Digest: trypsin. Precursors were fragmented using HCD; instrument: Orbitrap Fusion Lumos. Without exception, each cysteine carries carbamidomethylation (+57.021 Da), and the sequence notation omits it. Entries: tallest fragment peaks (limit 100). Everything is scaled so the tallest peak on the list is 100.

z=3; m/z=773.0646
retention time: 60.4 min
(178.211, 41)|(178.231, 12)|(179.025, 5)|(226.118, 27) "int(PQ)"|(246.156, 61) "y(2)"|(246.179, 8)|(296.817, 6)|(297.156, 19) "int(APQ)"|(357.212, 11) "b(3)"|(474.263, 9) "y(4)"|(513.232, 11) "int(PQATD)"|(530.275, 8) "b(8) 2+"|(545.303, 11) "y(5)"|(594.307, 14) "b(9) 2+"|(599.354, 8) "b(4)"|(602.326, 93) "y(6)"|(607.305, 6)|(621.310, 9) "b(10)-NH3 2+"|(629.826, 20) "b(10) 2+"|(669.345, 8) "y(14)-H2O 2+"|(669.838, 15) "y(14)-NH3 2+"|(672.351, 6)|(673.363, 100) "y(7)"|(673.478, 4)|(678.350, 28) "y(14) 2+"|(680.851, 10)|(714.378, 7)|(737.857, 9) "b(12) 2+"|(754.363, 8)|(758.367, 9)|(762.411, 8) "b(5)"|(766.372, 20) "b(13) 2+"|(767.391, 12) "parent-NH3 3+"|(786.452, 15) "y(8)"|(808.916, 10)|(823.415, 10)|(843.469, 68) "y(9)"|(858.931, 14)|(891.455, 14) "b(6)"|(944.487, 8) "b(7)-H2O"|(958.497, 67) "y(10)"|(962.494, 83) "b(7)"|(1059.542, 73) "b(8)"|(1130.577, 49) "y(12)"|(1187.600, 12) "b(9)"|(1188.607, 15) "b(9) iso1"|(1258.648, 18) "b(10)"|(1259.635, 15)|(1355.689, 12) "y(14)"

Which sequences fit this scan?
1. KEVK[+114.0429]YEAPQATDGLAGALDAR [90%]
2. K[+114.0429]EVKYEAPQATDGLAGALDAR [5%]
Positional isomers that this scan does not fully resolve.

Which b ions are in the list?
b3, b4, b5, b6, b7, b8, b9, b10, b12 and b13.

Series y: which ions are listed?
y2, y4, y5, y6, y7, y8, y9, y10, y12 and y14.